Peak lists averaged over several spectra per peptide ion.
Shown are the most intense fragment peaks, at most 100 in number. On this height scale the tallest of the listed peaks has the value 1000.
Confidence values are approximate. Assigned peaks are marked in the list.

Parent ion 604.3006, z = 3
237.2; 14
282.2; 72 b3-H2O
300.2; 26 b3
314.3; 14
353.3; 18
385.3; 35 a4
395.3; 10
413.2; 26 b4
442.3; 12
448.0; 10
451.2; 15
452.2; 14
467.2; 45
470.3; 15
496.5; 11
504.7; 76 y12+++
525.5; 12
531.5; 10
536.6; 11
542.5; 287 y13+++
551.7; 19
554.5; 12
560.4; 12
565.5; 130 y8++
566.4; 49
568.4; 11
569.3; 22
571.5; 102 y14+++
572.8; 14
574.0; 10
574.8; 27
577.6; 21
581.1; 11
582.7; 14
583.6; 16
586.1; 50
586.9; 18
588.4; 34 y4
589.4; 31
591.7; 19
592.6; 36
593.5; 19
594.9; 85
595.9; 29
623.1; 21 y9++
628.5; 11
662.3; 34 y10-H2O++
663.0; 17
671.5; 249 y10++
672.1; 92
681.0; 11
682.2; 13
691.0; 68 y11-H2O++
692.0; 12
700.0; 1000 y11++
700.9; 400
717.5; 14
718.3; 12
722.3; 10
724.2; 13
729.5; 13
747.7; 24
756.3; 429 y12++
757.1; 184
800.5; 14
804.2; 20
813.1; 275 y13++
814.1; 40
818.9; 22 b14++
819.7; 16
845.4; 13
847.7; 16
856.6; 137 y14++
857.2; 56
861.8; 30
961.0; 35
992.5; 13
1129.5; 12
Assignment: VSLLGPDHFQEHFER, probability 0.99
Modified residues: none; Calculated mass: 1809.8798 Da; Explained intensity: 62%; Source protein: Probable acetolactate synthase small subunit (SPBC14C8.04, O60086)

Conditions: This sample is of Schizosaccharomyces pombe origin. Fragmentation was carried out by CID. The fragment scans are low resolution (about ±0.5 m/z).